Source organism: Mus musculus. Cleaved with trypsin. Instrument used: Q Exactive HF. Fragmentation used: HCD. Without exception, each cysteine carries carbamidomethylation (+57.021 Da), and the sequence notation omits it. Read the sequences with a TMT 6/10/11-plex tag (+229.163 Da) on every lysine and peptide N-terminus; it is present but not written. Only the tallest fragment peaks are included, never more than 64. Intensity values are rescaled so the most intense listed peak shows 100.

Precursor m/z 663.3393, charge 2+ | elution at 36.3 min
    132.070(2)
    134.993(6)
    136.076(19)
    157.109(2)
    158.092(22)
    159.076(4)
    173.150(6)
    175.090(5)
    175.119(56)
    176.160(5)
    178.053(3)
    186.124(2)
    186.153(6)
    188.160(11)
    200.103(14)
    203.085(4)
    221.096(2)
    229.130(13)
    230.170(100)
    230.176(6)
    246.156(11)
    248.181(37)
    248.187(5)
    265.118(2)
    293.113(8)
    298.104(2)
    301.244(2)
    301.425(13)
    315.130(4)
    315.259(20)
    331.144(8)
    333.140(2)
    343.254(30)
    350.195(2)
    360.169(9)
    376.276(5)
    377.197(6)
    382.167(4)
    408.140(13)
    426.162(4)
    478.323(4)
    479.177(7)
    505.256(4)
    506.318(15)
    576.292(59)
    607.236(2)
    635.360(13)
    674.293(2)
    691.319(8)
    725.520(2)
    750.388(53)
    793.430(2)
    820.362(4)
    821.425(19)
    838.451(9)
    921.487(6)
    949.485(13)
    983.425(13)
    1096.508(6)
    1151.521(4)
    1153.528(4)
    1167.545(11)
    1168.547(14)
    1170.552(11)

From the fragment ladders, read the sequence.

The neutral mass calculated from the precursor m/z 663.3393 and charge 2+ is 1324.664 Da.

y ions, from the C-terminus, starting at water plus a proton (19.018):
y1 175.119: +156.101 = R
y2 246.156: +71.037 = A
y3 377.197: +131.041 = M
y4 505.256: +128.059 = Q
y5 576.292: +71.036 = A
y6 691.319: +115.027 = D
y7 820.362: +129.043 = E
y8 983.425: +163.063 = Y
What remains between the final y ion and the whole peptide (MH+)? 342.25 = L/I with the terminal +229.16

b series, N-terminal end first, starting from the mass of a proton (1.007):
b1 343.254: +342.247 = L/I with the terminal +229.16
b2 506.318: +163.064 = Y
b3 635.360: +129.042 = E
b4 750.388: +115.028 = D
b5 821.425: +71.037 = A
b6 949.485: +128.060 = Q
Whole peptide (MH+, less water) minus the last b ion: 358.18 = a gap (residues unknown)

Peptide match LYEDAQMAR; calc. mass 1324.665 Da. The ladders do not distinguish L from I.

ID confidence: very strong, 99%
Fragment annotation: 175.119 = y1+ +R, 246.156 = y2+ +A, 377.197 = y3+ +M, 505.256 = y4+ +Q, 576.292 = y5+ +A, 691.319 = y6+ +D, 820.362 = y7+ +E, 983.425 = y8+ +Y, 343.254 = b1+ +L, 506.318 = b2+ +Y, 635.360 = b3+ +E, 750.388 = b4+ +D, 821.425 = b5+ +A, 949.485 = b6+ +Q, 157.109 = y1-H2O+, 158.092 = y1-NH3+, 229.130 = y2-NH3+, 360.169 = y3-NH3+, 674.293 = y6-NH3+, 315.259 = a1+, 478.323 = a2+, 793.430 = a5+, 921.487 = a6+, 175.090 = internal MA-CO, 200.103 = internal AQ, 203.085 = internal MA, 265.118 = internal YE-CO, 293.113 = internal YE, 315.130 = internal DAQ, 331.144 = internal AQM, 408.140 = internal YED, 479.177 = internal YEDA, 136.076 = imm. Y, 230.170 = tag ion